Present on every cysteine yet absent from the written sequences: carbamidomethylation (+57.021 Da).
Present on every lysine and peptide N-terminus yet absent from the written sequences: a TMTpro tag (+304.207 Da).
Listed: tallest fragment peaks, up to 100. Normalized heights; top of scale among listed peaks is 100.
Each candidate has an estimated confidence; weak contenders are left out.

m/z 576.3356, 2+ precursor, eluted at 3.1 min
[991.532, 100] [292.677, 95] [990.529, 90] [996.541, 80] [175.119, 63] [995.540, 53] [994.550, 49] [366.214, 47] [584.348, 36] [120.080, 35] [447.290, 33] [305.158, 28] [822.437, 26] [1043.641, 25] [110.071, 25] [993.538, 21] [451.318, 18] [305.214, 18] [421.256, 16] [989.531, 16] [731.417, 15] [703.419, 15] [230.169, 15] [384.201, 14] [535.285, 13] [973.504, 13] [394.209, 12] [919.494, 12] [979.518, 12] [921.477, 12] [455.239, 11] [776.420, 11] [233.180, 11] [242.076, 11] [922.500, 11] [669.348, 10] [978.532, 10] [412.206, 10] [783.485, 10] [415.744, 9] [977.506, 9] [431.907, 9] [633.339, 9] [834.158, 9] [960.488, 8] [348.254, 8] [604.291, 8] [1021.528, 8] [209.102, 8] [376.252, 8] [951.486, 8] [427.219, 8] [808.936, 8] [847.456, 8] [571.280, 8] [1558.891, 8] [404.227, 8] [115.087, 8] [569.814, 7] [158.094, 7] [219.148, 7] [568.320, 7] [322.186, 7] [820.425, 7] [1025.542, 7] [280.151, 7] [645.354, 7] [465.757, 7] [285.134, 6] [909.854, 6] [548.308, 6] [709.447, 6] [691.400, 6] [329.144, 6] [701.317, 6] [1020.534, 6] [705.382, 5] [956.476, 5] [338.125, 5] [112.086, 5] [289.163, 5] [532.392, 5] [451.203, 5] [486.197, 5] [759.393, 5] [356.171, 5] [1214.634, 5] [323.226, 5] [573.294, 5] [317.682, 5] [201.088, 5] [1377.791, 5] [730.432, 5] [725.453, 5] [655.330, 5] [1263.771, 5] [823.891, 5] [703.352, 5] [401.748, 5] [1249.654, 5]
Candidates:
* AAHFVFR: very high, 99%
Mods: only the fixed ones
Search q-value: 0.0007
Protein: Neural cell adhesion molecule 1 (NCAM1, P13591)
Taxon: Homo sapiens
Neutral mass: 1150.657 Da
Order not shown by the fragments: none
Fragment ions: imm(H) (110.071), imm(R-NH3) (112.086), imm(F) (120.080), y1-NH3 (158.094), y1 (175.119), y2-NH3 (305.158), whole tag (305.214), y2 (322.186), a1 (348.254), int AHF (356.171), b4(2+) (366.214), b1 (376.252), int HFV (384.201), int FVF (394.209), y3-NH3 (404.227), b5(2+) (415.744), y3 (421.256), b2 (447.290), int AHFV (455.239), y4 (568.320), b3 (584.348), a4 (703.419), y5 (705.382), b4 (731.417), y6-NH3 (759.393), y6 (776.420)

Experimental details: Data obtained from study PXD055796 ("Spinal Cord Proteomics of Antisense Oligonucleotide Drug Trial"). Species sampled: Homo sapiens. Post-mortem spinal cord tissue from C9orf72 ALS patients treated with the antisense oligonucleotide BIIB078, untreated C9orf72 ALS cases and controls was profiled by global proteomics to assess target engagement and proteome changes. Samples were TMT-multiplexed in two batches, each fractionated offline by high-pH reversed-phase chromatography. Experimental condition: run type: fraction series; material: spinal cord tissue; extract: high-pH reversed-phase peptide fraction; fraction: 23. Proteolytic enzyme: trypsin. The fragmentation method was HCD, and the measurements were made on Orbitrap Astral.